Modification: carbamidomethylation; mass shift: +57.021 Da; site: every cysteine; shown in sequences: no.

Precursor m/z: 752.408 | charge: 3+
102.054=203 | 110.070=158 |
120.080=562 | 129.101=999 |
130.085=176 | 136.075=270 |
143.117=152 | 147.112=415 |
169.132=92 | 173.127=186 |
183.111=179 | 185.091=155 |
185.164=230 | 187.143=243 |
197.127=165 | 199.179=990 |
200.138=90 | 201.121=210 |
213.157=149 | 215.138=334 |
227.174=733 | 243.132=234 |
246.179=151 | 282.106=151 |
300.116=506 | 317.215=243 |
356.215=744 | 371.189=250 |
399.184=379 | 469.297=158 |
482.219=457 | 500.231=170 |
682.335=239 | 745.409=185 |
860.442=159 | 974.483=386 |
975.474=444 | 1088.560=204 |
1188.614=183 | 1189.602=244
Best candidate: LLEIPSDVTVTLNDNNTVAVK
Match probability: 99%
Theoretical neutral mass: 2254.2056 Da | Share of listed intensity explained: 57% | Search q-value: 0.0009 | Source protein: Large ribosomal subunit protein uL6 (rplF, P46898) | Position in protein: 8-28 | Observed mass: 2254.202 Da
Peak annotations: y1 147.112, y2 246.179, y3 317.215, y7 745.409, y8 860.442, y9 974.483, y11 1188.614, b2 227.174, b3 356.215, b4 469.297, y1-H2O 129.101, y1-NH3 130.085, a2 199.179, internal PSD-H2O 282.106, internal PSD 300.116, internal PSDV 399.184, internal PSDVT 500.231, immonium E 102.054

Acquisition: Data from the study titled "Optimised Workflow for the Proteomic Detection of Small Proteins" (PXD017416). Sample organism: Bacillus subtilis subsp. subtilis str. 168. Conditions of this sample: strain: 168 trp+; material: cells (intracellular proteins); extract: Lys-C digest; method: Q Exactive, HCD. Fragmented using HCD.